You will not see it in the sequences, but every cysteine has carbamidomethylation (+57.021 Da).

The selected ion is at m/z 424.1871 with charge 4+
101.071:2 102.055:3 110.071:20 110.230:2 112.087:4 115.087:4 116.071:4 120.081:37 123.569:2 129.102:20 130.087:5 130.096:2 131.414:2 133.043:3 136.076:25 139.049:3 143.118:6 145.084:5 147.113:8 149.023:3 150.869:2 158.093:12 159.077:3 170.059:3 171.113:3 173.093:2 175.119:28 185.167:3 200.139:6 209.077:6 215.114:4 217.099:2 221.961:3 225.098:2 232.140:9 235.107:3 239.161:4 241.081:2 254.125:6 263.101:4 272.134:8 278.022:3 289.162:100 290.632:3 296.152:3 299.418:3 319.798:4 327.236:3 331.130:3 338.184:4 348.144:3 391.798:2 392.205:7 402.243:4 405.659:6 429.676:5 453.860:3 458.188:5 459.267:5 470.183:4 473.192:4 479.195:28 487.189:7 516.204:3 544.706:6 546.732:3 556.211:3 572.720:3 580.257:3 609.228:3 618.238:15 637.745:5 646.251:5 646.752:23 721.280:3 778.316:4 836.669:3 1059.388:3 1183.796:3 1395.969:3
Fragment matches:
175.12 → y1 +R
232.14 → y2 +G
289.16 → y3 +G
145.08 → y3 2+
402.24 → y4 +I
459.27 → y5 +G
263.10 → b2 +FD
479.20 → b8 2+
319.80 → b8 3+
618.24 → b10 2+ +YD
646.75 → b11 2+ +G
158.09 → y1-NH3
215.11 → y2-NH3
272.13 → y3-NH3
470.18 → b8-H2O 2+
609.23 → b10-H2O 2+
637.75 → b11-H2O 2+
235.11 → a2
143.12 → int. GI-CO
171.11 → int. GI
110.07 → immonium H
112.09 → immonium R-NH3
120.08 → immonium F
136.08 → immonium Y
Candidate peptides:
1. FDDHGRNDYDGIGGR	very high, 99%
PTMs: none
Calculated monoisotopic mass: 1692.7241 Da
Precursor mass error: -2.8 ppm
Explained intensity: 62%
From protein: ATP-dependent RNA helicase DDX3Y (Ddx3y, Q62095)
Species: Mus musculus
Neutral mass: 1692.719 Da

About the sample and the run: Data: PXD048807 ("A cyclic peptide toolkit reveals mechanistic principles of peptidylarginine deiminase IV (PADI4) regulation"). In terms of species, the sample is from Mus musculus. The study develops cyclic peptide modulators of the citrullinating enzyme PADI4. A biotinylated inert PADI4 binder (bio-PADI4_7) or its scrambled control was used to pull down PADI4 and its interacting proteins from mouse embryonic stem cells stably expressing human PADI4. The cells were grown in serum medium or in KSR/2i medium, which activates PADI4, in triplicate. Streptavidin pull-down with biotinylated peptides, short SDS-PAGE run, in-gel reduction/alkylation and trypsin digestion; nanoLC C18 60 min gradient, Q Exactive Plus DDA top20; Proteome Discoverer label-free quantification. The sample: strain: E14 mouse embryonic stem cells; material: cell lysate; genotype: stable expression of human PADI4; extract: cyclic peptide pull-down. Protein digestion was performed with trypsin. Peptide fragmentation: HCD.